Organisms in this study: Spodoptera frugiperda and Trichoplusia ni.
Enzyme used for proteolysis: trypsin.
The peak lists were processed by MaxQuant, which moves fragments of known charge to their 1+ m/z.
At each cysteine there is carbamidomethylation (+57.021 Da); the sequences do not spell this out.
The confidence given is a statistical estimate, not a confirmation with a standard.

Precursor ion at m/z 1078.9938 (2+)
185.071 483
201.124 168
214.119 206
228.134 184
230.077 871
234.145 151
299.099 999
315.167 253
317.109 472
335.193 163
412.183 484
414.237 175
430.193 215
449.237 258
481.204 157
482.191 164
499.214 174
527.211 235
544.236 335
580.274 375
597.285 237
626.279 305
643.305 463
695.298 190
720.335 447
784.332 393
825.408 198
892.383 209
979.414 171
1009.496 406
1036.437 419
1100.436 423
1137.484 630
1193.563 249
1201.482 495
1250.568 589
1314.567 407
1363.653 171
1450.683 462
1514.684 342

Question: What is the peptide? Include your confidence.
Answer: NDSLNVSIITGSGDGM[Oxidation]MNTSK
Conf.: 0.90
Runners-up: NDSLNVSIITGSGDGMM[Oxidation]NTSK (prob. 0.10)
The peaks do not settle the modification site.

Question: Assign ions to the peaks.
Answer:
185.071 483 none
201.124 168 internal SL
214.119 206 internal NV
228.134 184 internal LN
230.077 871 b2
234.145 151 y2
299.099 999 b3-H2O
315.167 253 internal SLN
317.109 472 b3
335.193 163 y3
412.183 484 b4-H2O
414.237 175 internal SLNV
430.193 215 b4
449.237 258 y4
481.204 157 none
482.191 164 none
499.214 174 none
527.211 235 b5-NH3
544.236 335 b5
580.274 375 y5
597.285 237 none
626.279 305 b6-NH3
643.305 463 b6
695.298 190 none
720.335 447 y7-CH4SO
784.332 393 y7
825.408 198 b8-H2O
892.383 209 y9-CH4SO
979.414 171 y10-CH4SO
1009.496 406 none
1036.437 419 y11-CH4SO
1100.436 423 y11
1137.484 630 y12-CH4SO
1193.563 249 none
1201.482 495 y12
1250.568 589 y13-CH4SO
1314.567 407 y13
1363.653 171 y14-CH4SO
1450.683 462 y15-CH4SO
1514.684 342 y15

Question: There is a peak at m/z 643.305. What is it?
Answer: m/z 643.305: b6, the first 6 residues (NDSLNV), charge 1+.